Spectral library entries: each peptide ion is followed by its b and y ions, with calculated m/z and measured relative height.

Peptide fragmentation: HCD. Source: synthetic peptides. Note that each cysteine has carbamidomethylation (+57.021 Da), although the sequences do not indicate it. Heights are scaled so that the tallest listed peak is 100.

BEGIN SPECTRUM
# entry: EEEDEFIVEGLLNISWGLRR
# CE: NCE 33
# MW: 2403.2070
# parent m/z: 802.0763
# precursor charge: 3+
m/e | height | Ion
175.119 | 16 | y1
259.092 | 12 | b2
501.286 | 2 | y8++
503.162 | 4 | b4
557.828 | 6 | y9++
614.370 | 2 | y10++
642.880 | 46 | y11++
707.402 | 42 | y12++
756.936 | 100 | y13++
774.437 | 1 | y6
813.478 | 94 | y14++
887.012 | 84 | y15++
887.521 | 77 | y7
951.533 | 30 | y16++
1009.047 | 36 | y17++
1073.568 | 34 | y18++
END SPECTRUM

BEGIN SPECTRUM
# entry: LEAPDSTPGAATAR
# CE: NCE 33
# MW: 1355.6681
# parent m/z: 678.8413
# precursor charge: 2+
m/e | height | Ion
175.119 | 22 | y1
243.134 | 40 | b2
314.171 | 8 | b3
322.180 | 8 | y7++
522.259 | 33 | y11++
546.299 | 12 | y6
557.778 | 11 | y12++
643.352 | 100 | y7
744.400 | 9 | y8
831.432 | 21 | y9
946.459 | 24 | y10
1043.512 | 38 | y11
1114.549 | 13 | y12
END SPECTRUM

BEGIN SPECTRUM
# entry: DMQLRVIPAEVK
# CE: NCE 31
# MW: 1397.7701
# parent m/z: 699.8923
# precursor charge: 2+
m/e | height | Ion
147.113 | 49 | y1
246.181 | 33 | y2
375.133 | 2 | b3
375.224 | 4 | y3
477.265 | 3 | b8++
543.314 | 28 | y5
642.379 | 18 | y11++
644.318 | 4 | b5
743.387 | 8 | b6
856.471 | 68 | b7
1024.561 | 21 | b9
1153.603 | 100 | b10
1252.672 | 22 | b11
END SPECTRUM

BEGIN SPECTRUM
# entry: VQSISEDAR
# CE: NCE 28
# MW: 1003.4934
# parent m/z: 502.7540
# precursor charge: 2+
m/e | height | Ion
175.119 | 7 | y1
228.134 | 41 | b2
246.156 | 17 | y2
315.166 | 11 | b3
361.183 | 2 | y3
453.220 | 9 | y8++
490.226 | 6 | y4
577.258 | 27 | y5
690.342 | 16 | y6
759.352 | 4 | b7
777.374 | 100 | y7
905.432 | 4 | y8
END SPECTRUM

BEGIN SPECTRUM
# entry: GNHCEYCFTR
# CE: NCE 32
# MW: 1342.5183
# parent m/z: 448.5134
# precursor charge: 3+
m/e | height | Ion
172.072 | 1 | b2
175.119 | 28 | y1
212.121 | 2 | y3++
235.084 | 2 | b4++
276.167 | 33 | y2
292.136 | 4 | y4++
299.606 | 3 | b5++
309.131 | 11 | b3
373.668 | 1 | y5++
381.137 | 4 | b6++
423.235 | 100 | y3
461.153 | 1 | b7++
469.161 | 13 | b4
583.266 | 88 | y4
586.734 | 1 | y8++
598.204 | 31 | b5
746.329 | 10 | y5
761.267 | 11 | b6
875.372 | 1 | y6
921.298 | 1 | b7
1035.402 | 1 | y7
END SPECTRUM

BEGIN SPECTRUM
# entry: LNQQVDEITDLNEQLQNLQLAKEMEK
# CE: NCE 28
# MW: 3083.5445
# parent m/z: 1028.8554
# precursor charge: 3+
m/e | height | Ion
147.113 | 10 | y1
228.134 | 28 | b2
276.155 | 8 | y2
356.193 | 46 | b3
407.196 | 11 | y3
484.251 | 29 | b4
536.238 | 18 | y4
583.320 | 30 | b5
602.324 | 10 | y10++
664.333 | 10 | y5
735.371 | 21 | y6
827.389 | 14 | b7
848.455 | 18 | y7
908.467 | 20 | y15++
940.473 | 13 | b8
965.009 | 26 | y16++
976.513 | 18 | y8
1022.523 | 23 | y17++
1073.046 | 73 | y18++
1129.589 | 27 | y19++
1194.110 | 22 | y20++
1203.640 | 14 | y10
1251.623 | 100 | y21++
1301.157 | 77 | y22++
1331.699 | 15 | y11
1365.187 | 22 | y23++
END SPECTRUM

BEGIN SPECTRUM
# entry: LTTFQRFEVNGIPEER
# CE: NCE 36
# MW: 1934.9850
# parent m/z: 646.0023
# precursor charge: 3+
m/e | height | Ion
175.119 | 31 | y1
215.139 | 15 | b2
265.632 | 14 | y4++
304.162 | 39 | y2
433.204 | 6 | y3
530.257 | 100 | y4
643.341 | 4 | y5
647.333 | 1 | b11++
673.347 | 5 | y11++
700.362 | 16 | y6
737.376 | 8 | y12++
747.415 | 2 | b6
810.910 | 19 | y13++
814.405 | 20 | y7
861.434 | 57 | y14++
911.958 | 20 | y15++
913.474 | 13 | y8
1023.526 | 16 | b8
1042.516 | 5 | y9
1189.585 | 6 | y10
1293.659 | 10 | b11
END SPECTRUM

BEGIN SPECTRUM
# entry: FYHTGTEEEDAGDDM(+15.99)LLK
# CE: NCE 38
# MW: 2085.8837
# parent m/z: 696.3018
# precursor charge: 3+
m/e | height | Ion
147.113 | 60 | y1
260.197 | 55 | y2
373.281 | 25 | y3
448.198 | 98 | b3
520.316 | 28 | y4
549.246 | 31 | b4
635.343 | 29 | y5
707.315 | 27 | b6
750.370 | 34 | y6
807.392 | 100 | y7
836.357 | 40 | b7
878.429 | 31 | y8
965.400 | 33 | b8
993.456 | 25 | y9
END SPECTRUM

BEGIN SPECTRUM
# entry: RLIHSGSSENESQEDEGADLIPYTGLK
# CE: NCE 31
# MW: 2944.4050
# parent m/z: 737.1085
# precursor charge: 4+
m/e | height | Ion
147.113 | 4 | y1
260.197 | 1 | y2
260.671 | 1 | b4++
270.192 | 1 | b2
304.187 | 1 | b5++
317.218 | 6 | y3
339.695 | 18 | y6++
361.184 | 1 | b10+++
376.214 | 1 | b7++
383.277 | 7 | b3
396.237 | 2 | y7++
404.199 | 2 | b11+++
418.266 | 12 | y4
419.730 | 1 | b8++
433.209 | 1 | b12+++
475.895 | 1 | b13+++
484.251 | 5 | b9++
518.910 | 2 | b14+++
520.335 | 10 | b4
541.273 | 12 | b10++
557.252 | 1 | b15+++
581.329 | 5 | y5
600.266 | 1 | b16+++
605.794 | 22 | b11++
607.367 | 3 | b5
619.273 | 1 | b17+++
642.952 | 1 | b18+++
649.310 | 11 | b12++
664.389 | 1 | b6
678.382 | 100 | y6
713.339 | 12 | b13++
751.421 | 1 | b7
777.861 | 12 | b14++
791.466 | 18 | y7
835.374 | 18 | b15++
838.453 | 1 | b8
899.896 | 10 | b16++
904.550 | 6 | y8
928.406 | 10 | b17++
963.925 | 3 | b18++
967.496 | 3 | b9
1019.577 | 10 | y9
1021.438 | 35 | b19++
1077.980 | 7 | b20++
1081.538 | 2 | b10
1090.614 | 2 | y10
1134.522 | 1 | b21++
1147.636 | 4 | y11
1210.581 | 3 | b11
1276.678 | 1 | y12
1297.613 | 2 | b12
1391.705 | 1 | y13
1425.672 | 1 | b13
1554.714 | 1 | b14
END SPECTRUM